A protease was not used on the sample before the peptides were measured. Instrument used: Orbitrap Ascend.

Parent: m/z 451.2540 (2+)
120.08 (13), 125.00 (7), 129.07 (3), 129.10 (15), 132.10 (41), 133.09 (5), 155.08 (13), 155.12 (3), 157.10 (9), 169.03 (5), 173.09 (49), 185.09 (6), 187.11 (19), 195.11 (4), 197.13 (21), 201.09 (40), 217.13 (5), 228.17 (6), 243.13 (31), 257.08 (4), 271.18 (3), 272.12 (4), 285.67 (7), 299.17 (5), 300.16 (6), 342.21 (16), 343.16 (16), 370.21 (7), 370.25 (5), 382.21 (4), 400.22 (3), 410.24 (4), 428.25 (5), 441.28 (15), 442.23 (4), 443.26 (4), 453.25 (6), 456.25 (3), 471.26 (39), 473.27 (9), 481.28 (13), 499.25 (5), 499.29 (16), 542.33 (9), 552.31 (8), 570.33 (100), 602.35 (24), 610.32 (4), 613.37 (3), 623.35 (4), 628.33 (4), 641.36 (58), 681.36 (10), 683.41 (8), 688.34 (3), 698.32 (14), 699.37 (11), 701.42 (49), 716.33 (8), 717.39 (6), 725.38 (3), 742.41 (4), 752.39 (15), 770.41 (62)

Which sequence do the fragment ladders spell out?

With m/z 451.2540 and charge 2+, the precursor has a neutral mass of 900.493 Da.

y-ion series, C-terminus onward, starting at 19.018 (water plus a proton):
y1 132.10: +113.08 = L/I
y(n) 602.35: +470.25 = residues left unassigned
y(n) 701.42: +99.07 = V
The whole peptide (MH+) lies 200.08 above the last y ion, matching a mass that would fit A + E, or C + P

The b-ion series, read from the N-terminus, with a start of 1.007 (one proton):
b2 201.09: +200.08 = a mass that would fit A + E
b3 300.16: +99.07 = V
b4 428.25: +128.09 = K
b5 499.29: +71.04 = A
b6 570.33: +71.04 = A
b7 641.36: +71.03 = A
b8 770.41: +129.05 = E
Going from the last b ion to the whole peptide (MH+ minus water): 113.08 = L/I

These steps get as far as [200.08 Da]VKAAAEL, leaving the gaps open. Mass does not tell L from I, so L stands for either.

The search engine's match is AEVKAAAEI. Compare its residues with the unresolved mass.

AE weighs 200.080, for the gap of 200.08.
Its calculated mass is 900.492 Da, and the precursor gives 900.493.

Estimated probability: 99%
Fragment annotation: y1 (132.10), a2 (173.09), b2 (201.09), internal VK (228.17), y2-H2O (243.13), internal KAA (271.18), internal AAE (272.12), b6^2 (285.67), b3 (300.16), internal KAAA (342.21), internal AAAE (343.16), internal VKAA (370.25), b4-H2O (410.24), b4 (428.25), y5-H2O (456.25), b5-H2O (481.28), b5 (499.29), a6 (542.33), b6-H2O (552.31), b6 (570.33), y6 (602.35), a7 (613.37), b7-H2O (623.35), b7 (641.36), y7-H2O (683.41), y7 (701.42), a8 (742.41), b8-H2O (752.39), b8 (770.41)